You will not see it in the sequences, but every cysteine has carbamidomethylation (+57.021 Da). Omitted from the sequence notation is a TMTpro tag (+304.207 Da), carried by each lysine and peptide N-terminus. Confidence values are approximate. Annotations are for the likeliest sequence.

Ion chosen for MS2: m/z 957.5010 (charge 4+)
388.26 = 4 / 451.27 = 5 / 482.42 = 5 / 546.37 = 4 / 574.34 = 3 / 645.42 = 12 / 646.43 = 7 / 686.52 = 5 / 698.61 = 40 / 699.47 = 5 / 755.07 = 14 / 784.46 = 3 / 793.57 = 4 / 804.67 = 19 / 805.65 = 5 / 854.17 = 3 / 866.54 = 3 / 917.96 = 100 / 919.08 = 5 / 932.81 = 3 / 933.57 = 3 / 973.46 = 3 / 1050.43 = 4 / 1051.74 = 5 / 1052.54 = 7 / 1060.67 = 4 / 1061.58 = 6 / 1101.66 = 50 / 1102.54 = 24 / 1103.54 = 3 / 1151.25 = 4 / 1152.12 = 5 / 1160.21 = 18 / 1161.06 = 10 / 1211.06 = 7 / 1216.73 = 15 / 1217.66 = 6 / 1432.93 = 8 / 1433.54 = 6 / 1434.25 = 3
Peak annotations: y1 451.27, y5 866.54, y6 2+ 482.42, y7 2+ 698.61, y8 2+ 755.07, y9 2+ 804.67, y10 2+ 854.17, b8 1050.43, b20 2+ 1160.21, b21 2+ 1216.73, b22 2+ 1432.93, b19-H2O 2+ 1101.66, b20-H2O 2+ 1151.25
Sequences that fit:
1. TEDGSANAGADYEFTEGTVVLKPGETQK	0.90
Modified residues: only the fixed ones
Intensity explained: 43%
Bonds covered: 8 of 27
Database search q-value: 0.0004
Neutral mass: 3825.975 Da
Order taken from the database: T1-A8, G9-T18, G24-Q27

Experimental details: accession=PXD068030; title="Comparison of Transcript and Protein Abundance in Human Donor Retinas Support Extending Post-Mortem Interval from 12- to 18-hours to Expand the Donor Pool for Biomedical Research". Sample source (organism): Homo sapiens. Conditions of this sample: material: retina (macular punch inferior to fovea); mixed in multiplex: post-mortem interval 12 h and 18 h, 7 donors; fraction: high pH fraction 22% acetonitrile. Peptides were produced with trypsin as the protease. For these measurements the instrument was Orbitrap Eclipse and fragmentation was done by CID. Expect fragment mass errors of up to 0.5 m/z.